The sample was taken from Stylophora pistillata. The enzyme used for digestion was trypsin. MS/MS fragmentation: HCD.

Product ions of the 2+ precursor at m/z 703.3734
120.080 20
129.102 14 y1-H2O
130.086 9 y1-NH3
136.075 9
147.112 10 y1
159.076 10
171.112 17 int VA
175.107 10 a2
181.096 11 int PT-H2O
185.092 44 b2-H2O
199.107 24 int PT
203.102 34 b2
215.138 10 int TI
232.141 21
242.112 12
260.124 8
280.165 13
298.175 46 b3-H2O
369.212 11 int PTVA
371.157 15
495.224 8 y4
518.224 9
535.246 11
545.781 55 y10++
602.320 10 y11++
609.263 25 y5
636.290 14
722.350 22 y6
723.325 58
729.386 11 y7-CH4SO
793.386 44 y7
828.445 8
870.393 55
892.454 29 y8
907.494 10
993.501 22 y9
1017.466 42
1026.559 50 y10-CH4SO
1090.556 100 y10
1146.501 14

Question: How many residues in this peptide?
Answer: It contains 13 residues.

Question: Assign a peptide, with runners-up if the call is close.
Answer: TTIPTVAINSM[Oxidation]NK (confidence 99%)

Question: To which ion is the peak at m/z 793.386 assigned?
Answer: It is y7 at m/z 793.386: the last 7 residues (AINSMNK), charge 1+.

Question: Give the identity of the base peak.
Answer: Peak at m/z 1090.556, assigned y10: the last 10 residues (PTVAINSMNK), charge 1+.

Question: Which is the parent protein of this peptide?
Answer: Isocitrate dehydrogenase [NAD] subunit, mitochondrial (AWC38_SpisGene12921, A0A2B4S254), residues 205 to 217.

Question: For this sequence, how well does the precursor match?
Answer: Theoretical m/z 703.3714; mass error +2.8 ppm.